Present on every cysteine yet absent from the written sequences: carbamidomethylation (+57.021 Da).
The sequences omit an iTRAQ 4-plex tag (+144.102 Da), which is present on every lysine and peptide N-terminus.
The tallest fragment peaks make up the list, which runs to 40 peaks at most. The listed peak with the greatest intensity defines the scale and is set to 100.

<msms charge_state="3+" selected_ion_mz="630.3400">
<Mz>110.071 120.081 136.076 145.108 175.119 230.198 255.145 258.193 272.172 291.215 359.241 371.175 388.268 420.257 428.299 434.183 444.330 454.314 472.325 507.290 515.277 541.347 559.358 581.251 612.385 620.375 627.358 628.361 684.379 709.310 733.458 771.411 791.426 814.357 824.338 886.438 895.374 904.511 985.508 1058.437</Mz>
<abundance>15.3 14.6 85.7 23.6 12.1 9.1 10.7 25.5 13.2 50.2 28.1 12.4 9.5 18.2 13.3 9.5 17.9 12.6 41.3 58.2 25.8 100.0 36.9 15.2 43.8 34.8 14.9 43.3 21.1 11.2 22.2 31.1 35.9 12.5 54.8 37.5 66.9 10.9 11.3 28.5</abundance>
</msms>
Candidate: LPCIYLVDSGGANLPR
Probability: 99%
Could also be: n/a
Molecular formula: C81[13C]3H137N22[15N]O24S; Theoretical neutral mass: 1887.9999 Da; Precursor error: -0.9 ppm; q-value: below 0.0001; From protein: Methylcrotonoyl-CoA carboxylase beta chain, mitochondrial (Mccc2, Q3ULD5); Protein's organism: Mus musculus; Neutral mass: 1887.998 Da
Ion assignments:
y1 175.12
y2 272.17
y6 627.36
y7 684.38
y8 771.41
y9 886.44
y10 985.51
b1 258.19
b3 515.28
b4 628.36
b5 791.43
b6 904.51
y2-NH3 255.15
a1 230.20
internal-PCI 371.18
immonium Y 136.08
whole tag 145.11

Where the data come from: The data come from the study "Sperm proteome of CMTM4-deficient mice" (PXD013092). Organism(s): Mus musculus. Recorded for this sample: material: sperm; itraq mix: Cmtm4 knockout and wild type. The digestion used trypsin. Instrument | Q Exactive.